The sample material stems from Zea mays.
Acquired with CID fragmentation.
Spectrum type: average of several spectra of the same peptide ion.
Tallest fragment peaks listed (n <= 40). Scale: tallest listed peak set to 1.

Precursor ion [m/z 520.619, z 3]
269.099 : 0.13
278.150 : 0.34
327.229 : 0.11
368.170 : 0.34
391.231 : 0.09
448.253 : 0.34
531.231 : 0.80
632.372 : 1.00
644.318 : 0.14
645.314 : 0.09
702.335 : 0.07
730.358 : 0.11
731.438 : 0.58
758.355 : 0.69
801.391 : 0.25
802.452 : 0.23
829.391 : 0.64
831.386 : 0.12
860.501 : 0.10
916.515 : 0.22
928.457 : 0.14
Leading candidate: HMVYLGGAVLAGIMK [0.99]
Molecular formula: C71H118N18O17S2
Explained intensity: 88%
Bond coverage: 9 of 14
Peak identities:
269.099 : 0.13 <n/a>
278.150 : 0.34 <y2>
327.229 : 0.11 <n/a>
368.170 : 0.34 <b3>
391.231 : 0.09 <y3>
448.253 : 0.34 <y4>
531.231 : 0.80 <b4>
632.372 : 1.00 <y6>
644.318 : 0.14 <b5>
645.314 : 0.09 <b5 isotope>
702.335 : 0.07 <n/a>
730.358 : 0.11 <a7>
731.438 : 0.58 <y7>
758.355 : 0.69 <b7>
801.391 : 0.25 <a8>
802.452 : 0.23 <n/a>
829.391 : 0.64 <b8>
831.386 : 0.12 <n/a>
860.501 : 0.10 <n/a>
916.515 : 0.22 <y10>
928.457 : 0.14 <b9>